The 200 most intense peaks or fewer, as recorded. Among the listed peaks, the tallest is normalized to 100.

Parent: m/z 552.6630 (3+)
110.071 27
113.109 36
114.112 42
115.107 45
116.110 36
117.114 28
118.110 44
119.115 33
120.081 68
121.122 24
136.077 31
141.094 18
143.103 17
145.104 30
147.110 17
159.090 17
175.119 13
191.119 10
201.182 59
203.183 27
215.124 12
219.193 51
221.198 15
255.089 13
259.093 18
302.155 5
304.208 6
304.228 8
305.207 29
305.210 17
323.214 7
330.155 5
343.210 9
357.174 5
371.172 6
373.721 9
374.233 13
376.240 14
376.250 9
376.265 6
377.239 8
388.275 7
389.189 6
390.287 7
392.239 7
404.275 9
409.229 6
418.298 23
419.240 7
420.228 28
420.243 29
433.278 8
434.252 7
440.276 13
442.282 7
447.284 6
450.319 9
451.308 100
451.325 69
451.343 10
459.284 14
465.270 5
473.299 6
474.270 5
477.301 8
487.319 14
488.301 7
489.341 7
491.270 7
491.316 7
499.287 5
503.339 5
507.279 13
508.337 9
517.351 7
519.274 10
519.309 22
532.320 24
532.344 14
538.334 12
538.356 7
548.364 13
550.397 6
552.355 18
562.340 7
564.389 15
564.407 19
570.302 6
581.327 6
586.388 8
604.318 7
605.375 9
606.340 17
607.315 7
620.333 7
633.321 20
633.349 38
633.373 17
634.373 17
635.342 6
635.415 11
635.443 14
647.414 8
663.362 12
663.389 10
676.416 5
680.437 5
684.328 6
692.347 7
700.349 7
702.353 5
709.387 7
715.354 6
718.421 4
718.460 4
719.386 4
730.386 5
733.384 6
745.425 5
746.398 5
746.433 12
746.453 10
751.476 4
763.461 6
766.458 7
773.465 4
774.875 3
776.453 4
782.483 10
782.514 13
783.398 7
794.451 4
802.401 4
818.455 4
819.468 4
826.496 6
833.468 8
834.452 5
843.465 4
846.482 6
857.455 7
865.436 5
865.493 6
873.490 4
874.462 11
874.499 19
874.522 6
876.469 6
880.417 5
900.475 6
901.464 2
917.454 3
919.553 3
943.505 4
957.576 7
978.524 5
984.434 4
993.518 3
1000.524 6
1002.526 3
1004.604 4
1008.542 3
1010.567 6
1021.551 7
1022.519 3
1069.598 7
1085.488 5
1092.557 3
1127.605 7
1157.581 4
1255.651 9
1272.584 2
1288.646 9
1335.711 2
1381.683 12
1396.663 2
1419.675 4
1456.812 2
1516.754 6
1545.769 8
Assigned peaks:
* 451.325 = y1
* 115.107 = reporter ion
* 118.110 = reporter ion
* 114.112 = reporter ion
* 633.349 = b3
* 113.109 = reporter ion
* 116.110 = reporter ion
* 119.115 = reporter ion
* 420.243 = b1
* 117.114 = reporter ion
* 121.122 = reporter ion
* 519.309 = b2
* 874.499 = b5
* 564.407 = y2
* 635.443 = y3
* 782.514 = y4
* 746.433 = b4
* 392.239 = a1
* 491.316 = a2
* 1021.551 = b6
* 857.455 = b5-NH3
* 447.284 = y5-NH3++
Candidate peptides:
1. [iTRAQ8plex]-DVNLQFAIK[iTRAQ8plex], probability 99%
Modifications: an iTRAQ 8-plex tag on the N-terminus and an iTRAQ 8-plex tag on K9
Chemical formula: C62[13C]14H126N18[15N]2O20
Calculated monoisotopic mass: 1654.9868 Da
Precursor error: -11.8 ppm
Share of listed intensity explained: 26%
Protein match: DNA-directed RNA polymerase subunit beta (Ahy_A10g051073, A0A445BBG2)
Protein positions: 435-443
Species: Arachis hypogaea
Order not shown by the fragments: none

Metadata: Taxonomy: Arachis hypogaea. Sample conditions: run type: fraction series; material: shell; extract: high-pH reversed-phase peptide fraction; itraq channels: mixed treatment conditions. The proteins had been digested by trypsin. Acquisition was done on TripleTOF 5600.